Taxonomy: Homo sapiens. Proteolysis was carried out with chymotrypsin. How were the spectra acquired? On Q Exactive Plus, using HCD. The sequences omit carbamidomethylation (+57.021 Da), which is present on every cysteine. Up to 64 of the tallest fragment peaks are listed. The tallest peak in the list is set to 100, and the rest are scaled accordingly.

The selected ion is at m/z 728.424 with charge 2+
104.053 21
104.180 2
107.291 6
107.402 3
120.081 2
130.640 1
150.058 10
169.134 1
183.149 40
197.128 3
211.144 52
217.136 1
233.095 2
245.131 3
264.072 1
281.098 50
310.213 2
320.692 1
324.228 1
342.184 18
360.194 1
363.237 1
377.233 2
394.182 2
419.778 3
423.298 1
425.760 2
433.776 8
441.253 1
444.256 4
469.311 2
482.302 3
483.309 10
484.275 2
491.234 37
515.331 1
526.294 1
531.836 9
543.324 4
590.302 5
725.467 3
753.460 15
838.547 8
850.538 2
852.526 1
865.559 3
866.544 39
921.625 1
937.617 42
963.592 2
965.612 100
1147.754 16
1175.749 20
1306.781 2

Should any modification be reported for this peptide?
The answer is no.

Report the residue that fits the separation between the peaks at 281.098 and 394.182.
The spacing of 113.084 matches leucine or isoleucine (L/I), whose residue mass is 113.084.

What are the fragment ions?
[(104.053, "imm. M"), (150.058, "y1"), (169.134, "int VP-28"), (183.149, "int PI-28"), (197.128, "int VP"), (211.144, "int PI"), (217.136, "int IM-28"), (245.131, "int IM"), (281.098, "y2"), (310.213, "int VPI"), (320.692, "b6(2+)"), (324.228, "int PII"), (342.184, "int PIM"), (377.233, "b7(2+)"), (394.182, "y3"), (423.298, "int VPII"), (433.776, "b8(2+)"), (441.253, "int VPIM"), (444.256, "b4"), (483.309, "b9(2+)"), (491.234, "y4"), (515.331, "a5"), (526.294, "b5-17"), (531.836, "b10(2+)"), (543.324, "b5"), (590.302, "y5"), (725.467, "a7"), (753.460, "b7"), (838.547, "a8"), (866.544, "b8"), (937.617, "a9"), (965.612, "b9"), (1147.754, "a11"), (1175.749, "b11"), (1306.781, "b12")]

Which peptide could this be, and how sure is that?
{"SSIRVPIIVPIMM": "99%"}

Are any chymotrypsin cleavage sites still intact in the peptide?
No, none.